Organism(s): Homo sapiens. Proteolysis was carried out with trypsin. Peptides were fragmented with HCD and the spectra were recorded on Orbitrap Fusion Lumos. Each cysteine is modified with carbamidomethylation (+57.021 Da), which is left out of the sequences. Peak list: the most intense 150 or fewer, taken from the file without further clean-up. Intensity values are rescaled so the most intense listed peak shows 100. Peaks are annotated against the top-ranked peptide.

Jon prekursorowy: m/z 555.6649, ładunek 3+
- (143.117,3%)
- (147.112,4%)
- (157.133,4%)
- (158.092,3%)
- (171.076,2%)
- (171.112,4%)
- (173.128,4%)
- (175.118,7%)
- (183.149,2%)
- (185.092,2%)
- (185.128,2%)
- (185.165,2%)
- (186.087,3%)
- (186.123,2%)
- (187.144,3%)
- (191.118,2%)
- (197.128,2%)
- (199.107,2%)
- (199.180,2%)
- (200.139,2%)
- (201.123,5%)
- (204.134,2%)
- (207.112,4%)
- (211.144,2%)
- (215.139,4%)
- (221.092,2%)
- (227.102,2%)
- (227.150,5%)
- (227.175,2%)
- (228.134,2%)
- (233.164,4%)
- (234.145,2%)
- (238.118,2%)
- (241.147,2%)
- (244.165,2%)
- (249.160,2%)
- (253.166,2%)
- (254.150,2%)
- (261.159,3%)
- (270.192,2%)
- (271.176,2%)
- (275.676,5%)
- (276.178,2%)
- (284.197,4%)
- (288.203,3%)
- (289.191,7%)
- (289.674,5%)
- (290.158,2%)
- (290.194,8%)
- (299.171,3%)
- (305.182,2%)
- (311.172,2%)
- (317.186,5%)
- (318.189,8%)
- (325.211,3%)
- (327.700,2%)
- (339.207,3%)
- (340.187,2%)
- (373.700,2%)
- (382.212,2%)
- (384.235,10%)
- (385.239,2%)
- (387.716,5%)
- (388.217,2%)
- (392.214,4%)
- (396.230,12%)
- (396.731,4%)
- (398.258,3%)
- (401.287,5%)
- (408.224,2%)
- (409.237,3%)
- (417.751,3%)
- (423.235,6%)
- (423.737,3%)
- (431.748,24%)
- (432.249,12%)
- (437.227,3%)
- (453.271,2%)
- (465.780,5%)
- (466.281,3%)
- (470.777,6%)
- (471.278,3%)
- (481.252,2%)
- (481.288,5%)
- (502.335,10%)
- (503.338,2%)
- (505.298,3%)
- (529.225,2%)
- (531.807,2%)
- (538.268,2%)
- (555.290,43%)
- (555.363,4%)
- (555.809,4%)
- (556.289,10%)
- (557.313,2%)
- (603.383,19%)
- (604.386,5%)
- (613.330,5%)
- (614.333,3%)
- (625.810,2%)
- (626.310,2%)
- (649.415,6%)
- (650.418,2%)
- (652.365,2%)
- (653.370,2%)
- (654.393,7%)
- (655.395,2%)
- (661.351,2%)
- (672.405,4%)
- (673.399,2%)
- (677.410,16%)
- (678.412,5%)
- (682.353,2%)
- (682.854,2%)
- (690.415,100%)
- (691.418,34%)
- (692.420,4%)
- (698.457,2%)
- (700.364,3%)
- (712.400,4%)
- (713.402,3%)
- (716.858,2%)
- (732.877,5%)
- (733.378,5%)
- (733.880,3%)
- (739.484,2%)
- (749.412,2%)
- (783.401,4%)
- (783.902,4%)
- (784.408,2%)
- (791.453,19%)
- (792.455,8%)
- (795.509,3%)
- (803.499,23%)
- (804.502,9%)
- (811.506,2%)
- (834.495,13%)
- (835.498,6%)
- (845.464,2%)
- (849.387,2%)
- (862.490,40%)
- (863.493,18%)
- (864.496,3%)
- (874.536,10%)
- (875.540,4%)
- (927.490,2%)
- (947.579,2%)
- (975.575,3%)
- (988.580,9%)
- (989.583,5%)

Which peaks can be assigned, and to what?
y1 +R 175.118 | y2 +L 288.203 | y3 +L 401.287 | y4 +T 502.335 | y5 +T 603.383 | y6 +S 690.415 | y7 +I 803.499 | y8 +A 874.536 | y9 +N 988.580 | b2 +LR 270.192 | b3 +N 384.235 | b4 +P 481.288 | b4(2+) 241.147 | b5(2+) +P 289.674 | b6 +V 677.410 | b6(2+) 339.207 | b7 +N 791.453 | b7(2+) 396.230 | b8 +A 862.490 | b8(2+) 431.748 | b9 +I 975.575 | b10(2+) +S 531.807 | y1-NH3 158.092 | y2-NH3 271.176 | y6-H2O 672.405 | b2-NH3 253.166 | b7-NH3(2+) 387.716 | b8-NH3 845.464 | b8-NH3(2+) 423.235 | a6 649.415 | a8 834.495 | a9 947.579 | int AI-CO 157.133 | int IS-CO 173.128 | int AI 185.128 | int NA 186.087 | int TL-CO 187.144 | int PV 197.128 | int LL-CO 199.180 | int IS 201.123 | int TL 215.139 | int LL 227.175 | int NAI 299.171 | int PVN 311.172 | int PVNA 382.212 | int NPPV 408.224 | b3+i 385.239 | b7-NH3(2+)+i 388.217 | b7(2+)+i 396.731 | b8-NH3(2+)+i 423.737 | b8(2+)+i 432.249 | y4+i 503.338 | y5+i 604.386 | a6+i 650.418 | b6+i 678.412 | y6+i 691.418 | y6+2i 692.420 | b7+i 792.455 | y7+i 804.502 | a8+i 835.498 | b8+i 863.493 | b8+2i 864.496 | y8+i 875.540 | y9+i 989.583

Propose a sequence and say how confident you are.
LRNPPVNAISTTLLR (99%)